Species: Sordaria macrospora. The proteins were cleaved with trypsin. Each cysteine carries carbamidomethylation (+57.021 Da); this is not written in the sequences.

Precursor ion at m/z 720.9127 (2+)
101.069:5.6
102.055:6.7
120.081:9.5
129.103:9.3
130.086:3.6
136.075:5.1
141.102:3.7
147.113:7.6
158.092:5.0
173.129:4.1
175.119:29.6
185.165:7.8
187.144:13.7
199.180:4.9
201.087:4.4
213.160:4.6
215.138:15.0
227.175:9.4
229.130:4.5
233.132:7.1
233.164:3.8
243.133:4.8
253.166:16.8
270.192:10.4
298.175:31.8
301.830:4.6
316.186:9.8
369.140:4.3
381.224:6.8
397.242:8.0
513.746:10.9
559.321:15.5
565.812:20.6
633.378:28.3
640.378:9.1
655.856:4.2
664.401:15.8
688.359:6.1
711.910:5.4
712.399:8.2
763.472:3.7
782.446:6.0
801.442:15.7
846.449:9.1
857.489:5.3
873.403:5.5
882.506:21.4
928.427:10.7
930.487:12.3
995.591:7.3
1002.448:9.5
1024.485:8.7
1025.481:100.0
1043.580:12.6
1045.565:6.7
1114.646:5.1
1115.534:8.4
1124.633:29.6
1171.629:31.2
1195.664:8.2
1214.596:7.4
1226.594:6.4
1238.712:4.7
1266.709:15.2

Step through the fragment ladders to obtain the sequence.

With a charge of 2+, the precursor at m/z 720.9127 amounts to 1439.811 Da as a neutral molecule.

Beginning at water plus a proton (19.018), read the y ions from the C-terminus:
y1 175.119: +156.101 = R
y? 559.321: +384.202 = an unresolved gap
y? 688.359: +129.038 = E
y? 801.442: +113.083 = L/I
y? 930.487: +129.045 = E
y? 1043.580: +113.093 = L/I
y? 1171.629: +128.049 = Q
Remaining mass between the last y ion and MH+: 269.19 = a mass that would fit L/I + R

b ladder (N-terminus first), start = proton (1.007):
b2 270.192: +269.185 = a mass that would fit L/I + R
b? 640.378: +370.186 = an unresolved gap
b? 882.506: +242.128 = a mass that would fit E + L/I, or K + N
b? 995.591: +113.085 = L/I
b? 1124.633: +129.042 = E
b? 1195.664: +71.031 = A
b? 1266.709: +71.045 = A
Between the last b ion and the whole peptide (MH+ - H2O): 156.10 = R

Result: [269.185]QLELELEAAR, incomplete where a mass is shown. Leu and Ile weigh the same, so both are written L.

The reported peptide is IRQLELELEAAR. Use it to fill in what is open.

269.185 Da is IR, whose residues add up to 269.185.
Whole peptide: calculated 1439.810 Da, measured 1439.811.

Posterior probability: 0.99
Peak annotations: 102.055 -> E immonium; 158.092 -> y1-NH3; 175.119 -> y1; 229.130 -> y2-NH3; 253.166 -> b2-NH3; 270.192 -> b2; 381.224 -> b3-NH3; 559.321 -> y5; 640.378 -> b5; 655.856 -> y11-NH3++; 688.359 -> y6; 711.910 -> precursor-H2O++; 712.399 -> precursor-NH3++; 801.442 -> y7; 882.506 -> b7; 930.487 -> y8; 995.591 -> b8; 1043.580 -> y9; 1124.633 -> b9; 1171.629 -> y10; 1195.664 -> b10; 1238.712 -> a11; 1266.709 -> b11